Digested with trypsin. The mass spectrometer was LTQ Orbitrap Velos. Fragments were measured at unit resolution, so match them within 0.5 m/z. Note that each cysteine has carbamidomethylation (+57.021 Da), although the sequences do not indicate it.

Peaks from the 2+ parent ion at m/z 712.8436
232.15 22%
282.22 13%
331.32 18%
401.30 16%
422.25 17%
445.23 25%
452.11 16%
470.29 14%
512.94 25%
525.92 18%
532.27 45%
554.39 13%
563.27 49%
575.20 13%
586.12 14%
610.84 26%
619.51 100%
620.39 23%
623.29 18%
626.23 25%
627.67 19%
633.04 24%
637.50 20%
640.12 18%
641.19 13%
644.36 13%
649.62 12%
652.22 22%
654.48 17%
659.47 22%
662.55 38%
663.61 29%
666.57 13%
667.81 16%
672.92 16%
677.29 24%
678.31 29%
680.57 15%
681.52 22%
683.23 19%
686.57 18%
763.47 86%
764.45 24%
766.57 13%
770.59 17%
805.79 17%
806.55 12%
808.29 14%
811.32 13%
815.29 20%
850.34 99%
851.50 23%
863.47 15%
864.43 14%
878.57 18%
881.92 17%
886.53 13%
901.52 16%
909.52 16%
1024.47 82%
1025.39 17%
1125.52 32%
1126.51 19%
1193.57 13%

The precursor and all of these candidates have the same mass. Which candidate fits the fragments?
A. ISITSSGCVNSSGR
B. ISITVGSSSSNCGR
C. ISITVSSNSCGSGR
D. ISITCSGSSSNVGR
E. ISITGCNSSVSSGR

The answer is D. The b and y ions that match come to 4 for A, 3 for B, 3 for C, 11 for D and 2 for E.

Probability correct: 99%
Marked peaks: 232.15 y2+, 331.32 y3+, 445.23 y4+, 532.27 y5+, 575.20 b5+, 619.51 y6+, 620.39 y6+ isotope, 644.36 b6-H2O+, 662.55 b6+, 763.47 y8+, 764.45 y8+ isotope, 850.34 y9+, 851.50 y9+ isotope, 1193.57 b12+